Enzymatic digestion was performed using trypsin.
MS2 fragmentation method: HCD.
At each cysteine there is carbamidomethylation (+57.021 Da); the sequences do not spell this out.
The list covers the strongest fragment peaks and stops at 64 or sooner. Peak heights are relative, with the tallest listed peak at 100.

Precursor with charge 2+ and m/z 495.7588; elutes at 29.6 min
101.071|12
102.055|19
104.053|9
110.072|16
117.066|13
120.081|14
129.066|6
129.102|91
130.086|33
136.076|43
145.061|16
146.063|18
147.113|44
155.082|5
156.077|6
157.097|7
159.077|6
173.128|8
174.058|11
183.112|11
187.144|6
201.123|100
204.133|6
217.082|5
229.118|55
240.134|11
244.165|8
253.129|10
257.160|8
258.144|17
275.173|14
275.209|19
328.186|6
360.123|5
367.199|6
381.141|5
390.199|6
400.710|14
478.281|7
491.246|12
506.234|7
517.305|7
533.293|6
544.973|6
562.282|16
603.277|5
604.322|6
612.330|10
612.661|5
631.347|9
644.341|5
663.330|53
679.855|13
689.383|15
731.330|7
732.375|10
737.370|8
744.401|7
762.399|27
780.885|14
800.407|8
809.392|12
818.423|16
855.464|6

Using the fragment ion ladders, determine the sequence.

The 2+ precursor at m/z 495.7588 corresponds to a neutral mass of 989.503 Da.

y series, read from the C-terminus, beginning at water plus a proton (19.018):
y1 147.113: +128.095 = K
y2 275.173: +128.060 = Q
y3 390.199: +115.026 = D
y4 491.246: +101.047 = T
y5 562.282: +71.036 = A
y6 663.330: +101.048 = T
y7 762.399: +99.069 = V
What remains between the final y ion and the whole peptide (MH+)? 228.11 = a gap that may be D + L/I, or E + V, or M + P (this step gives no order)

Take a proton (1.007) as the start and read the b series from the N-terminus:
b2 229.118: +228.111 = a gap that may be D + L/I, or E + V, or M + P (this step gives no order)
b3 328.186: +99.068 = V

Combined: <228.111>VTATDQK. These steps give only the mass of each gap.

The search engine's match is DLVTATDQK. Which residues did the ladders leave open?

Gap 228.111 -> DL (228.111)
Peptide mass: 989.503 Da (calculated).

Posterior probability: 99%
Fragment matches: 201.123 is a(2) | 129.102 is y(1)-H2O | 229.118 is b(2) | 663.330 is y(6) | 147.113 is y(1) | 130.086 is y(1)-NH3 | 762.399 is y(7) | 258.144 is y(2)-NH3 | 562.282 is y(5) | 275.173 is y(2) | 491.246 is y(4) | 101.071 is Imm-Q | 257.160 is y(2)-H2O | 328.186 is b(3) | 390.199 is y(3)